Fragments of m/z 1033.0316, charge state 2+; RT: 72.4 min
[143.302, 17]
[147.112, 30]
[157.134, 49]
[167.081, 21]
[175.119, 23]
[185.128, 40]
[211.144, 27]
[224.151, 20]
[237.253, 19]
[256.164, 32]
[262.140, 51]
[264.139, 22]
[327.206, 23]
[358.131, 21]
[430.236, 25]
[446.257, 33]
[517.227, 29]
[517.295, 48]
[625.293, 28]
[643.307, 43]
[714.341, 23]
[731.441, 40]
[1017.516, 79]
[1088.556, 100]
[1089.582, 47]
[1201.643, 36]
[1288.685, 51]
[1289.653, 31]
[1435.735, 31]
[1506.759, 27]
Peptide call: AIAESSAFSIAGGGDTLAAIDK
Posterior probability: 90%
Lower-ranked matches: none
Modified residues: none | Precursor mass error: +5.4 ppm | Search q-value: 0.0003 | Precursor neutral mass: 2064.049 Da
Explained peaks:
mz,ion
147.112,y1
157.134,a2
185.128,b2
256.164,b3
262.140,y2
446.257,y4
517.295,y5
731.441,y7
1017.516,y11
1088.556,y12
1201.643,y13
1288.685,y14
1435.735,y15
1506.759,y16

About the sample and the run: Cleavage enzyme: trypsin. Instrument = Q Exactive; fragmentation = HCD.